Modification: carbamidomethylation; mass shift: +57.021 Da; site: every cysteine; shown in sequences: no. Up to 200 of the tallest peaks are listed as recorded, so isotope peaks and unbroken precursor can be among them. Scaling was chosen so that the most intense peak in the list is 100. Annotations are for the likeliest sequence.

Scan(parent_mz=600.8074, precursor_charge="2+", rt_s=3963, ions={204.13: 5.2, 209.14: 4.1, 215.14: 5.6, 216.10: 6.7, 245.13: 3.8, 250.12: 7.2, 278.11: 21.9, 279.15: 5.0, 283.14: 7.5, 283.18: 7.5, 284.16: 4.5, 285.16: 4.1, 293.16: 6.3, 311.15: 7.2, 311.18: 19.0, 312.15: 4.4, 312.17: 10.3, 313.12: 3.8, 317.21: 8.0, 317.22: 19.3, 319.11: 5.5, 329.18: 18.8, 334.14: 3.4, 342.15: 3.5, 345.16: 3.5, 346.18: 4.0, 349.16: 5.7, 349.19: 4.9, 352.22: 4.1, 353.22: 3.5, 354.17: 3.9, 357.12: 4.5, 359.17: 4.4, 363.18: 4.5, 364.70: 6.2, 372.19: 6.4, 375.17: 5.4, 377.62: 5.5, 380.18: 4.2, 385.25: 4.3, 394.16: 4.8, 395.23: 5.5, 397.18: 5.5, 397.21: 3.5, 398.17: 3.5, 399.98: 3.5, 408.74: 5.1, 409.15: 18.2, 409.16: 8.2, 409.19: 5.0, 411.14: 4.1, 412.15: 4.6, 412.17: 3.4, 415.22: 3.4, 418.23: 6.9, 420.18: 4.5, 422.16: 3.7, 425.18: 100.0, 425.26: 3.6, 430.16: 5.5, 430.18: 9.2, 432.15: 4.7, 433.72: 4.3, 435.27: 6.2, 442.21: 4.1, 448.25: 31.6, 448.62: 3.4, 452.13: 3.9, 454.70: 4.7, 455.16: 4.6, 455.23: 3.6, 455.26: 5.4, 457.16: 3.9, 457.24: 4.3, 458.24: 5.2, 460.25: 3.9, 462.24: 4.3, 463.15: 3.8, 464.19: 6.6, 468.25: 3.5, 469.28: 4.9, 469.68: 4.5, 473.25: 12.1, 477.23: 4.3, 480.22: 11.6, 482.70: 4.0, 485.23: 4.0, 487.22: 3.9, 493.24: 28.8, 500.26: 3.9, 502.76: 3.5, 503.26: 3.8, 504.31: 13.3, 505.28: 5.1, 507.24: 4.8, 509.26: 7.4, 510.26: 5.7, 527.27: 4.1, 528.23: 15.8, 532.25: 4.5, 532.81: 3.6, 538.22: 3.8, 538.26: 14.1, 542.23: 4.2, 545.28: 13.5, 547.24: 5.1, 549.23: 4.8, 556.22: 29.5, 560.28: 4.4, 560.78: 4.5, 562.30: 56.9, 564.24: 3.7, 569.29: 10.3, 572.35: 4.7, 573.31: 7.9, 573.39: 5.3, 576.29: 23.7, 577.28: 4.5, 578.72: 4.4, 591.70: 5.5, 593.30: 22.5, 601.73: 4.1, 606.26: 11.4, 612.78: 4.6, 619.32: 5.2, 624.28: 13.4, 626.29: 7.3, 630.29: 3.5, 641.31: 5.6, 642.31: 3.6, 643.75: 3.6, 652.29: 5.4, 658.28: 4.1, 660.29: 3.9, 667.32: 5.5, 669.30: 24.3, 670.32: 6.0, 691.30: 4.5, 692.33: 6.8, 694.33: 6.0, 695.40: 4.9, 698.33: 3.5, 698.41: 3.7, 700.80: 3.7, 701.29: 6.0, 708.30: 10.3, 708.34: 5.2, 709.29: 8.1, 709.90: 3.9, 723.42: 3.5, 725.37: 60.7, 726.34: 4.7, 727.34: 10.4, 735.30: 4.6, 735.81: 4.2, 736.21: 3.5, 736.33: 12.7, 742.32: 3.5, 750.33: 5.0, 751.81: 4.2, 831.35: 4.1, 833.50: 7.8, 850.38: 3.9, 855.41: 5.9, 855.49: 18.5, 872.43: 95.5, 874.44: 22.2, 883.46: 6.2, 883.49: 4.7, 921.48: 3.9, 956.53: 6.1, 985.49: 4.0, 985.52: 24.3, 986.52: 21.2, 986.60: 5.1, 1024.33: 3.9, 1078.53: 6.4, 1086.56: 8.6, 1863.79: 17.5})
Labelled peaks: y(3) +IGK (317.22); y(4) +M (448.25); y(5) +N (562.30); y(6) +Y (725.37); y(6)++ (363.18); y(7) +F (872.43); y(8) +L (985.52); y(9) +T (1086.56); b(2) +NT (216.10); b(3) +L (329.18); y(5)-NH3 (545.28); y(6)-NH3 (708.34); y(7)-NH3 (855.41); b(4)-H2O (458.24); b(6)-NH3 (736.33); int. NMI (359.17); int. YNM (409.15); int. FYN (425.18); int. FYNM (556.22); y(8) iso1 (986.52)
Putative peptide: NTLFYNMIGK, confident, 99%
Modified residues: none; Molecular formula: C55H85N13O15S; Precursor mass error: -0.5 ppm; Share of listed intensity explained: 35%; Precursor neutral mass: 1199.600 Da; Residues the ladder does not order: I8-K10

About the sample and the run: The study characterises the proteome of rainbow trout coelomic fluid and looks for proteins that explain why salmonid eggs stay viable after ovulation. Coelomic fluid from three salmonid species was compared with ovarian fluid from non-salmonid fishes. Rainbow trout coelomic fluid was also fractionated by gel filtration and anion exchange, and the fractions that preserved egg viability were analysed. The digesting enzyme was trypsin. Acquired on timsTOF Pro.